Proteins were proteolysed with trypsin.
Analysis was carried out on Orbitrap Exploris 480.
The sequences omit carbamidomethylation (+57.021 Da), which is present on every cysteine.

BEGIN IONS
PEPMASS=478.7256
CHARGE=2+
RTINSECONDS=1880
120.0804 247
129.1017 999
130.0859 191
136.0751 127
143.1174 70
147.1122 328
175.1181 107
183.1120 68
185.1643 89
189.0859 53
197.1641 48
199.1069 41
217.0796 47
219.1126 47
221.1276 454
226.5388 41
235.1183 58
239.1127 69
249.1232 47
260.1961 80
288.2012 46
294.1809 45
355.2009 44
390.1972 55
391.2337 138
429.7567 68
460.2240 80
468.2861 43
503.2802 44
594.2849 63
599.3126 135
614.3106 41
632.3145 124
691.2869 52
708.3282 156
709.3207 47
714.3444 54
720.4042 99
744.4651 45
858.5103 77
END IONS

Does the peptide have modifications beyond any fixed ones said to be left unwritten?
No, none to report.

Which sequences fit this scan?
TFNGFNEK
Posterior probability: 0.98
Runners-up: none

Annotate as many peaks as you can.
| m/z | ion |
|---|---|
| 120.08 | imm. F |
| 129.10 | y1-H2O+ |
| 130.09 | y1-NH3+ |
| 147.11 | y1+ |
| 221.13 | a2+ |
| 249.12 | b2+ |
| 390.20 | y3+ |
| 594.28 | y5+ |
| 708.33 | y6+ |

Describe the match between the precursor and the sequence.
Compared with the calculated m/z (478.7272), the error amounts to -3.4 ppm.

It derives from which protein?
Iron only hydrogenase large subunit (Ferpe_0857, H9UBS8), residues 291 to 298.

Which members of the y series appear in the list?
y1, y3, y5 and y6.